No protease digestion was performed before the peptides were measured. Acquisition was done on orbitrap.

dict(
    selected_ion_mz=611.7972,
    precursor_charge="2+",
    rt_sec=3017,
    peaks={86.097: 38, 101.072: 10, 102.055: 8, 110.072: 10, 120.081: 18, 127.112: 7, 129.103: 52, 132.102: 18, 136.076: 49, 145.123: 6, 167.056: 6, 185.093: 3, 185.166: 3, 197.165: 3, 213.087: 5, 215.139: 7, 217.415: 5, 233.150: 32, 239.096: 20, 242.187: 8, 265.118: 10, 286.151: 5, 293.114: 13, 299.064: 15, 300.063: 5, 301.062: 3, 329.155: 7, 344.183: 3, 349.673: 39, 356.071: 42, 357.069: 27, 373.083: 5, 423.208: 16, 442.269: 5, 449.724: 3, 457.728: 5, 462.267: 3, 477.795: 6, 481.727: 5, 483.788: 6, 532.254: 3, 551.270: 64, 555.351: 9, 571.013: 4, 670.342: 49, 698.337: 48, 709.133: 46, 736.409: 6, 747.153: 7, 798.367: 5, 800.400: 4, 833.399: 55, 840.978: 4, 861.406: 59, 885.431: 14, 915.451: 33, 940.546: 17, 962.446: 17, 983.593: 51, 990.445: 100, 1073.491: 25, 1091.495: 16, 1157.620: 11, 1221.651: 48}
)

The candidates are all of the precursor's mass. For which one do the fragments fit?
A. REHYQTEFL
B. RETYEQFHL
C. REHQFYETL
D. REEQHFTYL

C. Matched b and y fragment ions: 4 for A, 3 for B, 10 for C and 3 for D.

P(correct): 99%
Fragment assignments: {"imm(L/I)": 86.10, "imm(Q)": 101.07, "imm(E)": 102.06, "imm(H)": 110.07, "imm(F)": 120.08, "y1": 132.10, "imm(Y)": 136.08, "y2-18": 215.14, "y2": 233.15, "YE-28 internal": 265.12, "b2": 286.15, "YE internal": 293.11, "y3-18": 344.18, "b5^2+": 349.67, "b3": 423.21, "b4": 551.27, "a5": 670.34, "b5": 698.34, "b6": 861.41, "a7": 962.45, "b7": 990.45, "b8-18": 1073.49, "b8": 1091.50}